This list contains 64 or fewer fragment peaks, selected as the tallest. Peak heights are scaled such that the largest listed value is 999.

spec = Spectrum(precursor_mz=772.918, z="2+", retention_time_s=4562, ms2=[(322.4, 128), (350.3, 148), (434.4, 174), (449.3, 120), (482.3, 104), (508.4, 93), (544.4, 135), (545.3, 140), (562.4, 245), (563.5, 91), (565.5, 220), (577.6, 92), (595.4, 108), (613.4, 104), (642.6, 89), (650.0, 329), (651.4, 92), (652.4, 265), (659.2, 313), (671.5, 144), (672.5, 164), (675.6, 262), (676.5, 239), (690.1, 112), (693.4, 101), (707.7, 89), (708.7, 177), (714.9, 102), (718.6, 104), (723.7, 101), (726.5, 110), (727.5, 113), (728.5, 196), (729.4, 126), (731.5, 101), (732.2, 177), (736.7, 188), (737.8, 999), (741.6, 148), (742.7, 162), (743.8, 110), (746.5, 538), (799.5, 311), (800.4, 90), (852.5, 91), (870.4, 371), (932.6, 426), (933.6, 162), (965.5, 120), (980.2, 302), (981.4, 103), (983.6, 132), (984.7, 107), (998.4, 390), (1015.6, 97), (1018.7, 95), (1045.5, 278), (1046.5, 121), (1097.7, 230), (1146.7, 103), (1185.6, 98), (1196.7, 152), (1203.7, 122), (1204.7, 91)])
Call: LDLGTLE[Carbamidomethyl]AIQWTK
Reliability: 0.90
Next best: -
Chemical formula: C70H113N17O22
Monoisotopic mass: 1543.8246 Da
Explained intensity: 45%
Bonds covered: 9 of 12
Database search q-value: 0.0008
Measured neutral mass: 1543.821 Da
Residues whose order the peaks leave open: L1-D2, W11-K13
Fragment matches: y3 (434.4), y4 (562.4), y5 (675.6), y6 (746.5), y7 (932.6), y8 (1045.5), y9 (1146.7), y10 (1203.7), y11^2 (659.2), b6 (613.4), b7 (799.5), b8 (870.4), b9 (983.6), y4-H2O (544.4), y4-NH3 (545.3), y6-H2O (728.5), y11-H2O^2 (650.0), b5-H2O (482.3), b6-H2O (595.4), b8-H2O (852.5), b9-H2O (965.5), y4 M+1 (563.5), b7 M+1 (800.4), y7 M+1 (933.6), y8 M+1 (1046.5), y10 M+1 (1204.7)

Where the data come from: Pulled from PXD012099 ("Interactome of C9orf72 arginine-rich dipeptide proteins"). The analysed material came from Drosophila melanogaster. Experimental condition: material: brain (adult neurons); genotype: elavGS-driven polyPR (90-100 repeats) with GSTAP tag; treatment: bait: polyPR; extract: tandem affinity purification (GSTAP). Cleavage enzyme: trypsin. Precursors were fragmented using CID; instrument: LTQ Orbitrap Velos. Fragment tolerance: 0.5 m/z.